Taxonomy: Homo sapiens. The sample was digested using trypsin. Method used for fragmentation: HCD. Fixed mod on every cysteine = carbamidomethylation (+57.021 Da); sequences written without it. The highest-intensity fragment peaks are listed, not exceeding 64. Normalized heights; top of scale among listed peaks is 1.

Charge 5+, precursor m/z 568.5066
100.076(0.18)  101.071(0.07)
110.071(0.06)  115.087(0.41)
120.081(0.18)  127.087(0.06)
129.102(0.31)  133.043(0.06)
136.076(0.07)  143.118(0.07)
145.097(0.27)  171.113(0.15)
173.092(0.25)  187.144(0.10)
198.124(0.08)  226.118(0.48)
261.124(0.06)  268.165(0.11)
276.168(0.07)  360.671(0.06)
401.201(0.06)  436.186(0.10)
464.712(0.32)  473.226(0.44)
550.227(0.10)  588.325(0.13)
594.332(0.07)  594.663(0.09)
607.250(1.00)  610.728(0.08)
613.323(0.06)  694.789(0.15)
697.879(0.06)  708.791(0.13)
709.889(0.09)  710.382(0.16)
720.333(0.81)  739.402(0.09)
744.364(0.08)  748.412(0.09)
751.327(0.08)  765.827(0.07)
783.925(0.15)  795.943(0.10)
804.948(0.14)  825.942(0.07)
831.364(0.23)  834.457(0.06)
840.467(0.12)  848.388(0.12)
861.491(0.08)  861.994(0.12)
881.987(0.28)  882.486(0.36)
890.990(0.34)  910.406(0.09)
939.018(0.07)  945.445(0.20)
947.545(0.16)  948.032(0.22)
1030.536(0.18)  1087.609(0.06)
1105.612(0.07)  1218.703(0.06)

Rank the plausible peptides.
ATLDFKPLHKPNGFITLPQLGNCEK
Estimated confidence: near certain

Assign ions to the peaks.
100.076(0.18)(unknown)  101.071(0.07)(Q immonium)
110.071(0.06)(H immonium)  115.087(0.41)(unknown)
120.081(0.18)(F immonium)  127.087(0.06)(unknown)
129.102(0.31)(y1-H2O)  133.043(0.06)(C(cam) immonium)
136.076(0.07)(unknown)  143.118(0.07)(int. LG-CO)
145.097(0.27)(a2)  171.113(0.15)(int. LG)
173.092(0.25)(b2)  187.144(0.10)(unknown)
198.124(0.08)(int. PQ-CO)  226.118(0.48)(int. PQ)
261.124(0.06)(unknown)  268.165(0.11)(b3-H2O)
276.168(0.07)(int. FK)  360.671(0.06)(y6²⁺)
401.201(0.06)(b4)  436.186(0.10)(y3)
464.712(0.32)(y8-NH3²⁺)  473.226(0.44)(y8²⁺)
550.227(0.10)(y4)  588.325(0.13)(unknown)
594.332(0.07)(b16³⁺)  594.663(0.09)(b16³⁺+i)
607.250(1.00)(y5)  610.728(0.08)(unknown)
613.323(0.06)(unknown)  694.789(0.15)(unknown)
697.879(0.06)(unknown)  708.791(0.13)(unknown)
709.889(0.09)(unknown)  710.382(0.16)(p⁴⁺)
720.333(0.81)(y6)  739.402(0.09)(unknown)
744.364(0.08)(unknown)  748.412(0.09)(unknown)
751.327(0.08)(unknown)  765.827(0.07)(unknown)
783.925(0.15)(b14²⁺)  795.943(0.10)(unknown)
804.948(0.14)(unknown)  825.942(0.07)(unknown)
831.364(0.23)(y7-NH3)  834.457(0.06)(unknown)
840.467(0.12)(b15²⁺)  848.388(0.12)(y7)
861.491(0.08)(unknown)  861.994(0.12)(unknown)
881.987(0.28)(b16-H2O²⁺)  882.486(0.36)(b16-H2O²⁺+i)
890.990(0.34)(b16²⁺)  910.406(0.09)(unknown)
939.018(0.07)(b17-NH3²⁺)  945.445(0.20)(y8)
947.545(0.16)(unknown)  948.032(0.22)(unknown)
1030.536(0.18)(unknown)  1087.609(0.06)(unknown)
1105.612(0.07)(unknown)  1218.703(0.06)(unknown)